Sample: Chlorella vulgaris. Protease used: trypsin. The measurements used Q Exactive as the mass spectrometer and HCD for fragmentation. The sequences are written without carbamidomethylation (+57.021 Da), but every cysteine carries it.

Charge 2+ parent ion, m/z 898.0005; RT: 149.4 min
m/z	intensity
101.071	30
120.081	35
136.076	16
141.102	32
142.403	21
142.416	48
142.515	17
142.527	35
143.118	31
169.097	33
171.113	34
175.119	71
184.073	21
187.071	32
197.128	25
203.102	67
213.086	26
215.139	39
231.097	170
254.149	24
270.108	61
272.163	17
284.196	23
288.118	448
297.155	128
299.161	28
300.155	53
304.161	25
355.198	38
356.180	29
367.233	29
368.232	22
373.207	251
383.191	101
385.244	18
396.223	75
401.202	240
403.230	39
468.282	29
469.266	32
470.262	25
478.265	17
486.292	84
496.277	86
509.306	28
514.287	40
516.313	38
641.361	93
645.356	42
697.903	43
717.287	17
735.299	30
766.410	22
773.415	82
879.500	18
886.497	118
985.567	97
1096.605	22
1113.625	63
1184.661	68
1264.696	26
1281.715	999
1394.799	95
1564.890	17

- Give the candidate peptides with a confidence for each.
  TEGLLPAQVIQEIVER
How sure: 99%

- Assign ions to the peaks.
  y11 at 1281.715 | b3 at 288.118 | a4 at 373.207 | b4 at 401.202 | b2 at 231.097 | int. PAQ at 297.155 | y7 at 886.497 | b4-H2O at 383.191 | y8 at 985.567 | y12 at 1394.799 | y11 2+ at 641.361 | b5-H2O at 496.277 | a5 at 486.292 | y6 at 773.415 | int. PAQV at 396.223 | y1 at 175.119 | y10 at 1184.661 | a2 at 203.102 | y9 at 1113.625 | b3-H2O at 270.108 | int. EGL at 300.155 | y12 2+ at 697.903 | y5 at 645.356 | b5 at 514.287 | y3 at 403.230 | y4 at 516.313 | int. GL at 171.113 | int. PA at 169.097 | int. PA-CO at 141.102 | int. EG at 187.071 | int. GL-CO at 143.118 | imm(Q) at 101.071 | int. PAQVI at 509.306 | y11-NH3 at 1264.696 | b2-H2O at 213.086 | int. VIQE at 470.262 | y2 at 304.161 | int. GLL at 284.196 | y9-NH3 at 1096.605 | y14 at 1564.890

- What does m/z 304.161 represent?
  mz=304.161; ion=y2; description=the last 2 residues (ER), charge 1+

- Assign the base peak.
  mz=1281.715; ion=y11; description=the last 11 residues (PAQVIQEIVER), charge 1+